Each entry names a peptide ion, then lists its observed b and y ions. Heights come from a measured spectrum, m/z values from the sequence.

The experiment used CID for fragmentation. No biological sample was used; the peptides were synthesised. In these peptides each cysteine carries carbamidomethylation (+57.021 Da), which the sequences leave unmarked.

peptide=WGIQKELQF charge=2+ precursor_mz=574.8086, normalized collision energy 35
m/z=983.531; ab=0.22; ion=b8
m/z=962.531; ab=0.13; ion=y8
m/z=905.509; ab=0.13; ion=y7
m/z=855.472; ab=0.58; ion=b7
m/z=792.425; ab=0.31; ion=y6
m/z=742.388; ab=0.11; ion=b6
m/z=664.366; ab=0.19; ion=y5
m/z=613.346; ab=0.13; ion=b5
m/z=536.271; ab=0.16; ion=y4
m/z=492.269; ab=1.00; ion=b8(2+)
m/z=485.251; ab=0.42; ion=b4
m/z=481.769; ab=0.05; ion=y8(2+)
m/z=453.258; ab=0.13; ion=y7(2+)
m/z=428.240; ab=0.12; ion=b7(2+)
m/z=407.229; ab=0.04; ion=y3
m/z=396.716; ab=0.05; ion=y6(2+)
m/z=371.698; ab=0.10; ion=b6(2+)
m/z=357.192; ab=0.21; ion=b3
m/z=294.145; ab=0.21; ion=y2
m/z=244.108; ab=0.19; ion=b2
m/z=166.086; ab=0.06; ion=y1

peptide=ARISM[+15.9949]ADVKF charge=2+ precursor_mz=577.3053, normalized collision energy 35
m/z=988.524; ab=0.06; ion=b9
m/z=860.429; ab=0.84; ion=b8
m/z=761.361; ab=1.00; ion=b7
m/z=646.334; ab=0.03; ion=b6
m/z=508.277; ab=0.02; ion=y4
m/z=494.766; ab=0.44; ion=b9(2+)
m/z=430.718; ab=0.03; ion=b8(2+)
m/z=393.250; ab=0.46; ion=y3
m/z=381.184; ab=0.02; ion=b7(2+)
m/z=294.181; ab=0.14; ion=y2
m/z=228.146; ab=0.14; ion=b2

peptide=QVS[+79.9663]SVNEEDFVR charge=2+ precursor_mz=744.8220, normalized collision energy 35
m/z=1314.525; ab=0.01; ion=b11
m/z=1261.510; ab=0.07; ion=y10
m/z=1215.457; ab=0.01; ion=b10
m/z=1094.511; ab=0.05; ion=y9
m/z=1007.479; ab=0.04; ion=y8
m/z=953.361; ab=0.02; ion=b8
m/z=908.411; ab=0.30; ion=y7
m/z=824.319; ab=0.02; ion=b7
m/z=794.368; ab=0.08; ion=y6
m/z=695.276; ab=1.00; ion=b6
m/z=680.793; ab=0.76; ion=y11(2+)
m/z=665.325; ab=0.16; ion=y5
m/z=631.258; ab=0.04; ion=y10(2+)
m/z=581.233; ab=0.02; ion=b5
m/z=547.759; ab=0.02; ion=y9(2+)
m/z=536.283; ab=0.14; ion=y4
m/z=504.243; ab=0.06; ion=y8(2+)
m/z=482.165; ab=0.02; ion=b4
m/z=421.256; ab=0.11; ion=y3
m/z=397.688; ab=0.01; ion=y6(2+)
m/z=395.133; ab=0.02; ion=b3
m/z=274.187; ab=0.03; ion=y2
m/z=228.134; ab=0.01; ion=b2